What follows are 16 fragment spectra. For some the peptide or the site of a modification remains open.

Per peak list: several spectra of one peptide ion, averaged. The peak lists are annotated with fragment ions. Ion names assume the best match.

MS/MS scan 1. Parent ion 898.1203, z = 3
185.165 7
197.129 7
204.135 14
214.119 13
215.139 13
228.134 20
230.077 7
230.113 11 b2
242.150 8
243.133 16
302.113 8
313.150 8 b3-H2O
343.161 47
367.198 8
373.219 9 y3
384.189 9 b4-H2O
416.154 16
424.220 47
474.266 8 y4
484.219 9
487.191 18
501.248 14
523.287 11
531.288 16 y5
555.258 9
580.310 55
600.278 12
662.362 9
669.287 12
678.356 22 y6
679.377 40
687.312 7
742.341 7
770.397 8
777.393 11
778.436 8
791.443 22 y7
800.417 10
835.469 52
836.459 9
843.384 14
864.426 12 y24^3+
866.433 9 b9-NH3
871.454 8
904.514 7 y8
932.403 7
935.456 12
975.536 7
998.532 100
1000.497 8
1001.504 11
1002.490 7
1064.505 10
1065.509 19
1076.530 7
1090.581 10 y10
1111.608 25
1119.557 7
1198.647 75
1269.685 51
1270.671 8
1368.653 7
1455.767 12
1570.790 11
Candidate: TQTAPV[+15.9949]ATPQELADYDAIIFGTPTR (confidence 0.90)
Modifications: oxidation on V6
Bond coverage: 9 of 24
From protein: NAD(P)H dehydrogenase (quinone) (wrbA, P0A8G6)
Residues: 55-79
Taxon: Escherichia coli

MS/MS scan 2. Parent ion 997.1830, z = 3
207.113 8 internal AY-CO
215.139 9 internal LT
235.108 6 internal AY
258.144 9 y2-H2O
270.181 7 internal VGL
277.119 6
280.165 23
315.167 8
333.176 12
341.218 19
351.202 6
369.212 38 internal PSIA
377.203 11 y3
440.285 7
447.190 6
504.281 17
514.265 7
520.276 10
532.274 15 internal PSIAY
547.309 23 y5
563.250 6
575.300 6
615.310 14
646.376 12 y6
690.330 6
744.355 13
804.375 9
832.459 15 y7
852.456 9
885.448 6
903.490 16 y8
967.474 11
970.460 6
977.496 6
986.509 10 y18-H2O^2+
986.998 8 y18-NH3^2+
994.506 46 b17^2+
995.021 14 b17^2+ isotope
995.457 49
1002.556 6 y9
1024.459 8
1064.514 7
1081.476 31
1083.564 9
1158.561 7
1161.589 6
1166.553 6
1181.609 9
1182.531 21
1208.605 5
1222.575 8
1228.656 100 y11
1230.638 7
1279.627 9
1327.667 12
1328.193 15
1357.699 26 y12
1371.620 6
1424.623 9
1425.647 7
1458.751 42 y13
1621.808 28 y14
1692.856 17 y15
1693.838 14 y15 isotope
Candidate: HYFDPKVIPSIAYTEPEVAWVGLTEK (confidence 0.90)
Modifications: none
Bond coverage: 11 of 25
From protein: Dihydrolipoyl dehydrogenase (lpdA, P0A9P0)
Residues: 340-365
Taxon: Escherichia coli

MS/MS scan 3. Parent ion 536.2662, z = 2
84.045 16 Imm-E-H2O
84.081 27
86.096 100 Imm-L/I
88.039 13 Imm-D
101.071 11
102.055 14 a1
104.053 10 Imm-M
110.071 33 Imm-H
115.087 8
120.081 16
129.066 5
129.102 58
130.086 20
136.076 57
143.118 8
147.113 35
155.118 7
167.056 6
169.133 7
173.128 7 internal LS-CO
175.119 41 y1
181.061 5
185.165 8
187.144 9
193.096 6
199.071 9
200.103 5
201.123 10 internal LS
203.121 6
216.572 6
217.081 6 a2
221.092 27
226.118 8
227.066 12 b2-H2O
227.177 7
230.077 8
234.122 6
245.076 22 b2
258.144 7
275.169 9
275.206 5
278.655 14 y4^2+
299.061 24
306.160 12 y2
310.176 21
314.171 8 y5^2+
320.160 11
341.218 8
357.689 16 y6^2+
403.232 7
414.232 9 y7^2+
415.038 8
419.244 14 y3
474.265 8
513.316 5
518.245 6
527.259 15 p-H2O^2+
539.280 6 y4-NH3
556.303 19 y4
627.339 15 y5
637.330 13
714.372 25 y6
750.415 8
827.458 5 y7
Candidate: EDLSAHLMR (confidence 0.99)
Modifications: none
Bond coverage: 7 of 8
From protein: 3-ketoacyl-CoA thiolase FadA (fadA, P21151)
Residues: 28-36
Taxon: Escherichia coli

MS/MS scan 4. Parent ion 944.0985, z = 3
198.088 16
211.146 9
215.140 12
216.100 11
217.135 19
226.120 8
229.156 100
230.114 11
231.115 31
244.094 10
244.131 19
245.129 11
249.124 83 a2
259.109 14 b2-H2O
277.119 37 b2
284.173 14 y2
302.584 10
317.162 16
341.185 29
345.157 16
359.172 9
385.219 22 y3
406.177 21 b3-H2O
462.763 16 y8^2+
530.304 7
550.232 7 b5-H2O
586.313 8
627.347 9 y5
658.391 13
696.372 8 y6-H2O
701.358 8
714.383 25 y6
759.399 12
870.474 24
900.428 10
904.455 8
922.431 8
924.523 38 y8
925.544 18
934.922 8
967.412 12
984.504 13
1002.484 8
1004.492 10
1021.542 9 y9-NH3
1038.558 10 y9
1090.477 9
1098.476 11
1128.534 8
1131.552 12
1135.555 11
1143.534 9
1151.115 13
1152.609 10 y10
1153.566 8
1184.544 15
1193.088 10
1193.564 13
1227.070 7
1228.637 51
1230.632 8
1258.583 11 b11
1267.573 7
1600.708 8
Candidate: EFFGSSQLSQFMD[+45.9877]QNNPLSEITHK (confidence 0.90)
Modifications: methylthio (MMTS) blocking on D13
Bond coverage: 9 of 23
From protein: DNA-directed RNA polymerase subunit beta (rpoB, P0A8V2)
Residues: 504-527
Taxon: Escherichia coli

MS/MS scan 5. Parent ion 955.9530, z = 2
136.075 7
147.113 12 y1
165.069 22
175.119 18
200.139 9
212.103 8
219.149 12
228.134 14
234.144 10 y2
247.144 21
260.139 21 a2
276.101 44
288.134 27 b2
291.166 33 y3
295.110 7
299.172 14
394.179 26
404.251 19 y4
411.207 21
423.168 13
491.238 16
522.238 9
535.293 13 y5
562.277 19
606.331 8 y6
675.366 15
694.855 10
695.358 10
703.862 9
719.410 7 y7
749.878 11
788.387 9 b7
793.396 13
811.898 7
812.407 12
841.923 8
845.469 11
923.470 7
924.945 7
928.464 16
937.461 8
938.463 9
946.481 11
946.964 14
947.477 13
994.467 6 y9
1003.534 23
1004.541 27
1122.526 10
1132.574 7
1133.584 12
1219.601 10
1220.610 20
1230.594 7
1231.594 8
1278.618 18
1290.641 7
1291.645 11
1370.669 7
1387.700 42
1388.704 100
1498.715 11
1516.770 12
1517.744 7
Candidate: TWTDKGVQ[+0.9840]C[+57.0215]DLAMIGSK (confidence 0.99)
Modifications: deamidation on Q8 and carbamidomethylation on C9
Bond coverage: 10 of 16
From protein: ATP synthase gamma chain (atpG, P0ABA6)
Residues: 105-121
Taxon: Escherichia coli

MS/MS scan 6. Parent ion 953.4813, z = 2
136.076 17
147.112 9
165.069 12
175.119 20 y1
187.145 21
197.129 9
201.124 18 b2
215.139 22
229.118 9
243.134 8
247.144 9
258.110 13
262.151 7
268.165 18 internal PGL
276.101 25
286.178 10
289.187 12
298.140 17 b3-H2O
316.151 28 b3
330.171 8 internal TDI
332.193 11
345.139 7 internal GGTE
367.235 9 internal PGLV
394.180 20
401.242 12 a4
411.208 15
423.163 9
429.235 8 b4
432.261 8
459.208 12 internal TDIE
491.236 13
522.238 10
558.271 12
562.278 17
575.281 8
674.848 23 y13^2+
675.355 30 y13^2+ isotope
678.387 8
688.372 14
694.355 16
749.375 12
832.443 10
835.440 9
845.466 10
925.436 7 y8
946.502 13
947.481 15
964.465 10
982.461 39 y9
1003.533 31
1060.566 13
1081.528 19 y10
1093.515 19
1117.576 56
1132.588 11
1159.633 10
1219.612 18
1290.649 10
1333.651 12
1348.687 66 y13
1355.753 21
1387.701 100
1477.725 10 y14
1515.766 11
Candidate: VTDIEPGLVGGTEFSNV[+15.9949]R (confidence 0.90)
Modifications: oxidation on V17
Bond coverage: 8 of 17
From protein: NADP-dependent 3-hydroxy acid dehydrogenase YdfG (ydfG, P39831)
Residues: 172-189
Taxon: Escherichia coli

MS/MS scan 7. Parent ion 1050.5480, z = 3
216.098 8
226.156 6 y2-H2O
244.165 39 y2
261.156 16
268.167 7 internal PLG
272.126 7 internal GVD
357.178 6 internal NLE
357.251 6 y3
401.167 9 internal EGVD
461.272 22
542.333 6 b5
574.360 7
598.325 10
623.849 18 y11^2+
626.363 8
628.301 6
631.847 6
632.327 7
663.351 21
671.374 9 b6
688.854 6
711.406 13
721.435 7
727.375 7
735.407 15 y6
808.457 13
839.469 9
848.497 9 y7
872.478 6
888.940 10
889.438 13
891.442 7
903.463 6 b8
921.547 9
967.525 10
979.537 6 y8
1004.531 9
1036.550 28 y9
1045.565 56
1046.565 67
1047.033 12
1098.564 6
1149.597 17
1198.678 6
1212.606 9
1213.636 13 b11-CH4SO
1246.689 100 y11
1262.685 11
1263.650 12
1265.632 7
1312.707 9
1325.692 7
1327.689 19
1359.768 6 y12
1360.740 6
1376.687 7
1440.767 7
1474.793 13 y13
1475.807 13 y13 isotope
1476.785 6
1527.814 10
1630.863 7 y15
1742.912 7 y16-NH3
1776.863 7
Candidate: IKNSVETMM[+15.9949]LNLEGVDIPLGMISQYLPK (confidence 0.90); or IKNSVETM[+15.9949]MLNLEGVDIPLGMISQYLPK (confidence 0.10)
Too few site-determining ions to place the modification firmly.
Modifications: oxidation on M9
Bond coverage: 13 of 27

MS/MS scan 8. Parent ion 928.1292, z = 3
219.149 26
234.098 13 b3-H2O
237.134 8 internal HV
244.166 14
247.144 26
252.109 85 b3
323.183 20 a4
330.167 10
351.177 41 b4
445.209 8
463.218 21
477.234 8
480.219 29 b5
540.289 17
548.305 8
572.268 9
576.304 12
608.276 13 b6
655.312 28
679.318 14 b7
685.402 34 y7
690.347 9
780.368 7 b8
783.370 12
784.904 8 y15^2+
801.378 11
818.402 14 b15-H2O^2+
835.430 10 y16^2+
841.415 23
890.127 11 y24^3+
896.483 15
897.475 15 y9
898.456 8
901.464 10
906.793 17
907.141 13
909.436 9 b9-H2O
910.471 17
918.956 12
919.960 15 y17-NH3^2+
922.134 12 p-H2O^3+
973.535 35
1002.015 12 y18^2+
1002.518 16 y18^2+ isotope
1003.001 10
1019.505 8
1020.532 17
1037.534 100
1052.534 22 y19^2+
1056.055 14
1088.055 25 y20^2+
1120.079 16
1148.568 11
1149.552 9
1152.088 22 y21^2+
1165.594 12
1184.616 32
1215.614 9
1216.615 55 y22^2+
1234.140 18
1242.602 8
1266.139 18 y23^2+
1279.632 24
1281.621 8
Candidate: GGHVEQATFWTGLR[+15.9949]PMTPDGTPVVGR (confidence 0.90)
Modifications: oxidation on R14
Bond coverage: 11 of 25
From protein: D-amino acid dehydrogenase (dadA, P0A6J5)
Residues: 342-367
Taxon: Escherichia coli

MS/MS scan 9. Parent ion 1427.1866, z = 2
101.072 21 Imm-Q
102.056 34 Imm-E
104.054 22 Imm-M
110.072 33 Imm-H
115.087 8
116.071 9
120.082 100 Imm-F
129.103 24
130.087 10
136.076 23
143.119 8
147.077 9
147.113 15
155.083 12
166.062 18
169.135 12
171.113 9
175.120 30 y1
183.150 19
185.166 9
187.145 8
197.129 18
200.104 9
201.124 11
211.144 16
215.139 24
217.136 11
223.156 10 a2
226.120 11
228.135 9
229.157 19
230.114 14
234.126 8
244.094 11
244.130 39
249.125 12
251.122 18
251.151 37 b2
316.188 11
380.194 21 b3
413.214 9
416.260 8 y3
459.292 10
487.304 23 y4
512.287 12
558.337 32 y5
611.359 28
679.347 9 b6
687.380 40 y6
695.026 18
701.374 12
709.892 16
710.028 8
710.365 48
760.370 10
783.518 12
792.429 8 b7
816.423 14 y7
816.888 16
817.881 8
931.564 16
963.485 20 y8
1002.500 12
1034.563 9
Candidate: IHELEGLMM[+15.9949]QHAQNLEFEEAAQIR (confidence 0.50); or IHELEGLM[+15.9949]MQHAQNLEFEEAAQIR (confidence 0.35); or something else (confidence 0.15)
Too few site-determining ions to place the modification firmly.
From protein: UvrABC system protein B (uvrB, P0A8F8)
Residues: 636-659
Taxon: Escherichia coli

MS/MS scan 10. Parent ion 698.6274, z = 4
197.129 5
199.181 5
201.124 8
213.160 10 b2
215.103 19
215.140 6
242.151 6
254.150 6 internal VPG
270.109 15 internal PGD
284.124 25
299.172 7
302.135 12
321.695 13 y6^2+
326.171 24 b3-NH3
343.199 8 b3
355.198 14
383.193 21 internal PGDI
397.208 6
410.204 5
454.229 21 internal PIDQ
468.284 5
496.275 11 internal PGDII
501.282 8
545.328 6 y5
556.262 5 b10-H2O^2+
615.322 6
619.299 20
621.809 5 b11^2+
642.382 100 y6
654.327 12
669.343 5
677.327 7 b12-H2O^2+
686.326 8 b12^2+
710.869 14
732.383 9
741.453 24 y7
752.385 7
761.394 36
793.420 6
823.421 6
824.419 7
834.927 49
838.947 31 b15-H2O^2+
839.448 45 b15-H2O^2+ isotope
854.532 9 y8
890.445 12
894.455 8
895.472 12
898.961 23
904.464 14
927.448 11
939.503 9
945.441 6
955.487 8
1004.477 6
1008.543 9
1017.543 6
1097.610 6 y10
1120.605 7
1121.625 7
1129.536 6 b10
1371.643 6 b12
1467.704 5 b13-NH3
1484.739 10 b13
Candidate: VIN[+15.9949]DKGENGWLEIPIDQLVPGDIIK (confidence 0.90)
Modifications: oxidation on N3
Bond coverage: 11 of 24
From protein: Magnesium-transporting ATPase, P-type 1 (mgtA, P0ABB8)
Residues: 162-186
Taxon: Escherichia coli

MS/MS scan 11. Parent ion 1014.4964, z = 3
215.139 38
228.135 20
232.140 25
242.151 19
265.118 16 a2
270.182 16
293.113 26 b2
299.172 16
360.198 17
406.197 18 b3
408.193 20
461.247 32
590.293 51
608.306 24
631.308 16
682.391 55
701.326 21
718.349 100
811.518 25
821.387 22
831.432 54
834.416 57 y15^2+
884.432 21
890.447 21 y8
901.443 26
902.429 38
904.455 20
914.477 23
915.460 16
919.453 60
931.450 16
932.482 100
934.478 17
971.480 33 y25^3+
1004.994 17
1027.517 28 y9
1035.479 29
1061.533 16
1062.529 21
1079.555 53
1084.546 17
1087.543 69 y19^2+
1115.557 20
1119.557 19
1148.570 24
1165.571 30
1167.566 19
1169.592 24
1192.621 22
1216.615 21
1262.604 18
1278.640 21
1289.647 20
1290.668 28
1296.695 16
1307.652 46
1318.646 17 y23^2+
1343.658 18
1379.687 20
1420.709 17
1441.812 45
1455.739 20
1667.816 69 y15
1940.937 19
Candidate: EYLIM[+15.9949]TTPYFVPSDDLLHAIC[+57.0215]TAAQR (confidence 0.60); or something else (confidence 0.40)

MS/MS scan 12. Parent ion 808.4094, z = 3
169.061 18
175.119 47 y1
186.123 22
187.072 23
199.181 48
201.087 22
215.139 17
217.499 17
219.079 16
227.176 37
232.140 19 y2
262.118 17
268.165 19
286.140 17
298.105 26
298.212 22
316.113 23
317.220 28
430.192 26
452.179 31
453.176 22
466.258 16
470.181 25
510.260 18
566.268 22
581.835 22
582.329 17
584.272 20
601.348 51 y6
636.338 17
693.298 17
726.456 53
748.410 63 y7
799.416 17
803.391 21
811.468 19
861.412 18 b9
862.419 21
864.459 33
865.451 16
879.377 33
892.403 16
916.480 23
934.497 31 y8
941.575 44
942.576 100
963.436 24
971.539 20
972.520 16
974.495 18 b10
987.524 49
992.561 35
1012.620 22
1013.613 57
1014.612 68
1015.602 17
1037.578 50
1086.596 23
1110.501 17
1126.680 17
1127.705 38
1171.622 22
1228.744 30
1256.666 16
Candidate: VSGTAQAM[+15.9949]VIATGANTWFGQLAGR (confidence 0.90)
Modifications: oxidation on M8
Bond coverage: 7 of 23
From protein: Magnesium-transporting ATPase, P-type 1 (mgtA, P0ABB8)
Residues: 247-270
Taxon: Escherichia coli

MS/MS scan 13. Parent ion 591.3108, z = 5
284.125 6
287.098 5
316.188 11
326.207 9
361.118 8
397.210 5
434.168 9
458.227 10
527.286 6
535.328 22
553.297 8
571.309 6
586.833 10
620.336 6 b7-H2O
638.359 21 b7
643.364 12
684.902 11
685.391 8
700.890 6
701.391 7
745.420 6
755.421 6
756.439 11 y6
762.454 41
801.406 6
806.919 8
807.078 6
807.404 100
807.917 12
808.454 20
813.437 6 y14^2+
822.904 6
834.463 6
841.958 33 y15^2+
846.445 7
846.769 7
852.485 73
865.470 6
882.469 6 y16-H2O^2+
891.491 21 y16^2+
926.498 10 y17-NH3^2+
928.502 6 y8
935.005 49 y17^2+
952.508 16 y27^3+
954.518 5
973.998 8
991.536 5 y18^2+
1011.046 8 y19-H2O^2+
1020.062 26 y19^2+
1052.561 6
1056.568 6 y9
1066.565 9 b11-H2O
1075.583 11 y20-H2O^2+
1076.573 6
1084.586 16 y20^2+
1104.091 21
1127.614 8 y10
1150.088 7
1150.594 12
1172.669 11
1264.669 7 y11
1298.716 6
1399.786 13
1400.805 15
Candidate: PGVIGDVM[+15.9949]EGISVGTLFHAQATPLENRK (confidence 0.99)
Modifications: oxidation on M8
Bond coverage: 14 of 27
From protein: Glutamate 5-kinase (proB, P0A7B5)
Residues: 239-266
Taxon: Escherichia coli

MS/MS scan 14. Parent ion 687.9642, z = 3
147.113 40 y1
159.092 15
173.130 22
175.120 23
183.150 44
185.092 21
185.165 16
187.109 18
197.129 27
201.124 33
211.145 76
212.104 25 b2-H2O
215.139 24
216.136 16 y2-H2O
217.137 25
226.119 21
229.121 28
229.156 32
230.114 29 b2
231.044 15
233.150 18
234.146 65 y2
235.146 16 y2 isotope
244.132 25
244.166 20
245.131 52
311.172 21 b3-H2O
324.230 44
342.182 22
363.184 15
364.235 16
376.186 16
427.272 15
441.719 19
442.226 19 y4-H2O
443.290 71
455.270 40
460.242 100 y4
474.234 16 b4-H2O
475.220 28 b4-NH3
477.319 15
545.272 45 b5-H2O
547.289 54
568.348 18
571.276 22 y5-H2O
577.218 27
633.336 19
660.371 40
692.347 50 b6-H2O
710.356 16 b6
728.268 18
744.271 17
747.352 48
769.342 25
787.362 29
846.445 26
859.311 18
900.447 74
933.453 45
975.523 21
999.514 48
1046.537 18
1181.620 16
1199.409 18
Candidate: QTVYAFLGD[+45.9877]GEMDEPESK (confidence 0.90)
Modifications: methylthio (MMTS) blocking on D9
Bond coverage: 5 of 17
From protein: Pyruvate dehydrogenase E1 component (aceE, P0AFG8)
Residues: 223-240
Taxon: Escherichia coli

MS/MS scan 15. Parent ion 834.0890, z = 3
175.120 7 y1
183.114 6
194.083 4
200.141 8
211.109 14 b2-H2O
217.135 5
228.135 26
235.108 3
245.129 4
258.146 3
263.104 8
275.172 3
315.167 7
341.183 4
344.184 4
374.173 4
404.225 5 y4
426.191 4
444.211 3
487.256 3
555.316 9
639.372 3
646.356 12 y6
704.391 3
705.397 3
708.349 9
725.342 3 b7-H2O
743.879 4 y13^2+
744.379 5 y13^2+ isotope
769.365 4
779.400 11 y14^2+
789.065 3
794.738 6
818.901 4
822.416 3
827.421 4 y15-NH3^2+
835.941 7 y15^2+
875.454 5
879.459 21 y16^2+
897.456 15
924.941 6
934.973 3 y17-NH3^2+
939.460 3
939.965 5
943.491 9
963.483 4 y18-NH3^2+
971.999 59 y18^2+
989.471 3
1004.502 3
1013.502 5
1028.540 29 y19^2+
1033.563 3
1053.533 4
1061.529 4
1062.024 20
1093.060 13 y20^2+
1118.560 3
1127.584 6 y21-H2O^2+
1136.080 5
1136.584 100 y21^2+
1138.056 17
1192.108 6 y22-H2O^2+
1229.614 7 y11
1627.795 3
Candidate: VQ[+0.9840]SELGQSLATRPELEDIEASAR (confidence 0.80); or VQSELGQ[+0.9840]SLATRPELEDIEASAR (confidence 0.20)
Too few site-determining ions to place the modification firmly.
From protein: Magnesium transport protein CorA (corA, P0ABI4)
Residues: 42-64
Taxon: Escherichia coli

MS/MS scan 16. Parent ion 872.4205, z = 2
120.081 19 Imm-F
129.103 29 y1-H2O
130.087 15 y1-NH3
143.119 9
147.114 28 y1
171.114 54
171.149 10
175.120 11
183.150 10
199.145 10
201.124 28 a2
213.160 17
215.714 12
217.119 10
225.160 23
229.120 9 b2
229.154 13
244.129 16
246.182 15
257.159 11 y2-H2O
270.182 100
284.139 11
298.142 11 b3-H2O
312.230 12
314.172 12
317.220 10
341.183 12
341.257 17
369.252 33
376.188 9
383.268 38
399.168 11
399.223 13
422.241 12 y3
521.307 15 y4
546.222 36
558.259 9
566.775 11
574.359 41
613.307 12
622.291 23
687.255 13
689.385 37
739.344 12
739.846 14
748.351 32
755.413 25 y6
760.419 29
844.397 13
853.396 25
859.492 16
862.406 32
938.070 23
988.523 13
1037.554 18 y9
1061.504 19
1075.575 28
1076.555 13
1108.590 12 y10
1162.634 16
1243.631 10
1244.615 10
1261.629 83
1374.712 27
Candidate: DISFE[+43.9898]APNAPHVFQK (confidence 0.90)
Modifications: carboxylation on E5
Bond coverage: 7 of 14
From protein: Protein-export protein SecB (secB, P0AG86)
Residues: 20-34
Taxon: Escherichia coli

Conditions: The sample originates from Escherichia coli. Ions fragmented via HCD.